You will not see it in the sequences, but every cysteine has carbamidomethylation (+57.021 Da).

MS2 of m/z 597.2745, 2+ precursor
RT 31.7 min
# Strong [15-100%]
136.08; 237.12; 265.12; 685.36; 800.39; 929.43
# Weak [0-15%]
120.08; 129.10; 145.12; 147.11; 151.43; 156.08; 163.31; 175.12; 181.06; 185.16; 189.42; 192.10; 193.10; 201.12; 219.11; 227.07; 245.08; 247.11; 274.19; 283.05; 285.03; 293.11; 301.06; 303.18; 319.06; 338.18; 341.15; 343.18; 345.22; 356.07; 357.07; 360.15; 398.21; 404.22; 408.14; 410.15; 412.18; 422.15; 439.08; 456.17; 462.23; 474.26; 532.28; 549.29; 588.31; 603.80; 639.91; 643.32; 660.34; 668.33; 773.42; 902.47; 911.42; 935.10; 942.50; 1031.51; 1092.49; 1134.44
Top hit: TYEDPNEAVR (very high, 99%)
Mods: none
Calculated mass: 1192.5360 Da
Measured neutral mass: 1192.534 Da
Order not shown by the fragments: none
Interpreted peaks: 237.12 [a2], 685.36 [y6], 929.43 [y8], 136.08 [imm(Y)], 265.12 [b2], 800.39 [y7], 293.11 [YE internal], 175.12 [y1], 345.22 [y3], 343.18 [y6^2+], 588.31 [y5], 1092.49 [y9], 911.42 [y8-H2O], 341.15 [PNE internal], 408.14 [YED internal], 412.18 [PNEA internal], 245.08 [ED internal], 474.26 [y4], 227.07 [ED-H2O internal], 668.33 [y6-NH3], 247.11 [b2-H2O], 274.19 [y2], 456.17 [EDPN internal]

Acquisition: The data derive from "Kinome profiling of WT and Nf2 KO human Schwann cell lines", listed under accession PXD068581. This one is from Homo sapiens. Sample conditions: strain: hTERT ipn02.3 2lambda Schwann cell line; material: cultured Schwann cells; genotype: NF2 knockout; clone: NF2 knockout clone 3; medium: DMEM with 10% fetal bovine serum; extract: multiplexed kinase inhibitor bead (MIB) enrichment. Proteolytic enzyme: trypsin. Data were collected with HCD fragmentation on Q Exactive HF.